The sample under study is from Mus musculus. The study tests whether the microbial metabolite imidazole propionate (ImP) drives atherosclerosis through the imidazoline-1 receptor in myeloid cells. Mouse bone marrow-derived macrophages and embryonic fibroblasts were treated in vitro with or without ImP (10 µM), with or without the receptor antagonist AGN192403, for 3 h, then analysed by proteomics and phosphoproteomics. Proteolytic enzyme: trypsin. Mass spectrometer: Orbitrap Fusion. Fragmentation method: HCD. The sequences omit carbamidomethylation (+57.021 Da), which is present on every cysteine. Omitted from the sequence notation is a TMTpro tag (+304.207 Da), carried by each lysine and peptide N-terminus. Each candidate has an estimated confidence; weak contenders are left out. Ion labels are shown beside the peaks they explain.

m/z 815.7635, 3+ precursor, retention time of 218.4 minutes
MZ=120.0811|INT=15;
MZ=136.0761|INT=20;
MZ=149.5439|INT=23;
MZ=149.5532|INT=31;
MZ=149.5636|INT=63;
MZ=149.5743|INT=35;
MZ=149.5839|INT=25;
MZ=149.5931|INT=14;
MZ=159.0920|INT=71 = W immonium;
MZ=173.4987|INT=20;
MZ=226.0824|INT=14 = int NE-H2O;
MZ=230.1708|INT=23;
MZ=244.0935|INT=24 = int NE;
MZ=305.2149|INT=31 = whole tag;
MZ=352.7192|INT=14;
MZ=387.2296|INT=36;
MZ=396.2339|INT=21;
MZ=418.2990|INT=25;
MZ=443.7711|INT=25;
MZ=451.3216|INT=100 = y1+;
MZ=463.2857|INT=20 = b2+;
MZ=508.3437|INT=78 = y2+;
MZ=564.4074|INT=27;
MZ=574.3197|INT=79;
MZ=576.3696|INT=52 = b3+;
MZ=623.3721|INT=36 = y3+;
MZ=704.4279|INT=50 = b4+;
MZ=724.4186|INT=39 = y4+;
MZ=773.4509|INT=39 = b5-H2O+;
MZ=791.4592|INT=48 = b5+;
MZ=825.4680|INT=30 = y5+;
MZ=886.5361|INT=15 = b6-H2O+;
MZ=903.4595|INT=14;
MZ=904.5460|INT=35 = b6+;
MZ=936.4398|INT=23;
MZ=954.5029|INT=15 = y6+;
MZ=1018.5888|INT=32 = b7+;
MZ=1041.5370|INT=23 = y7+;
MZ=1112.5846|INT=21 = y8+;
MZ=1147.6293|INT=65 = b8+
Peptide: SALQSINEWASQ[+0.9840]TTDGK [0.99]
Modified residues: deamidation on Q12 | Chemical formula: C93[13C]14H171N23[15N]4O37 | Monoisotopic mass: 2444.2680 Da | Error: +0.3 ppm | Share of listed intensity explained: 61% | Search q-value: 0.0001 | Organism: Mus musculus | Precursor neutral mass: 2444.269 Da | Stretches of unproven order: S1-A2